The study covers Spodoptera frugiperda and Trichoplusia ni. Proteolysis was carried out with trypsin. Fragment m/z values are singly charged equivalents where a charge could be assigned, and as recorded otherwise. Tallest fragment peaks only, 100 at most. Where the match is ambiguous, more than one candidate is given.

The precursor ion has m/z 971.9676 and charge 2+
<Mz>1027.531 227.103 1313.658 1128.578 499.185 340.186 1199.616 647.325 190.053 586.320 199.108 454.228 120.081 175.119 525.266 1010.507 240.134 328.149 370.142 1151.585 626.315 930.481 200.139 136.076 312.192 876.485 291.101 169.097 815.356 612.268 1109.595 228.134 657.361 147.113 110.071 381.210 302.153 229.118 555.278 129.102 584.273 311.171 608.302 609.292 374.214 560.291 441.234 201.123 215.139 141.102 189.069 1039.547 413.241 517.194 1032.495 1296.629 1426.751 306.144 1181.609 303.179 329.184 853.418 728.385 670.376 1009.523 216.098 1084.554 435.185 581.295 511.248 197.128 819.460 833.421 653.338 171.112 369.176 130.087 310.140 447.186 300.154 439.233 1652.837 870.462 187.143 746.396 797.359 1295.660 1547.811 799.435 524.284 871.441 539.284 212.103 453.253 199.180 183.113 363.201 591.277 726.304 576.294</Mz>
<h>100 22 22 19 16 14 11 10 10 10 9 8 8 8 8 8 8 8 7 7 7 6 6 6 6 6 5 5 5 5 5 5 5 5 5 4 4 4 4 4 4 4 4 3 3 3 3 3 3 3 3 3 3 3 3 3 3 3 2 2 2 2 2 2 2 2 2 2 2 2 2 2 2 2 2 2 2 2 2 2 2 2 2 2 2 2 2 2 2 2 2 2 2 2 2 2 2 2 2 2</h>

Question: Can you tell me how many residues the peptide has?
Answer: Peptide length = 17 residues.

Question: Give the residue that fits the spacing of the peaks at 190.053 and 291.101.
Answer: With a residue mass of 101.048, threonine (T) matches the gap of 101.048.

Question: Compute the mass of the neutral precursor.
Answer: That works out to 1941.921 Da: (m/z − 1.00728) × 2.

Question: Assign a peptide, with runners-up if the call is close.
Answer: [Acetyl]-M[Oxidation]TPEINATPPSVSWAQR, confident

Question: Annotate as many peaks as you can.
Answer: {"y1": 175.119, "y2": 303.179, "y3": 374.214, "y4": 560.291, "y5": 647.325, "y6": 746.396, "y7": 833.421, "y8": 930.481, "y9": 1027.531, "y10": 1128.578, "y11": 1199.616, "y12": 1313.658, "y13": 1426.751, "y15": 1652.837, "b1": 190.053, "b2": 291.101, "b4": 517.194, "b7": 815.356, "y6-H2O": 728.385, "y9-H2O": 1009.523, "y9-NH3": 1010.507, "y11-H2O": 1181.609, "b2-CH4SO": 227.103, "b3-H2O": 370.142, "b4-H2O": 499.185, "b5-H2O": 612.268, "internal-TP-CO": 171.112, "internal-TP": 199.108, "internal-IN-CO": 200.139, "internal-IN": 228.134, "internal-TPE-H2O": 310.140, "internal-TPE": 328.149, "internal-PEI": 340.186, "internal-PPSV": 381.210, "internal-TPEI": 441.234, "internal-PEIN": 454.228, "internal-PEINA": 525.266, "internal-PEINAT": 626.315}

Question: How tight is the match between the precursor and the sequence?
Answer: m/z (calc) = 971.9700; error = -2.5 ppm.

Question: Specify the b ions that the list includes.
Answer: b1, b2, b4 and b7.

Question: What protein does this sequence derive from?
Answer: SFRICE_001145 (SFRICE_001145, A0A2H1WYE5, Spodoptera frugiperda), residues 5 to 21 (shared; other genes: 1).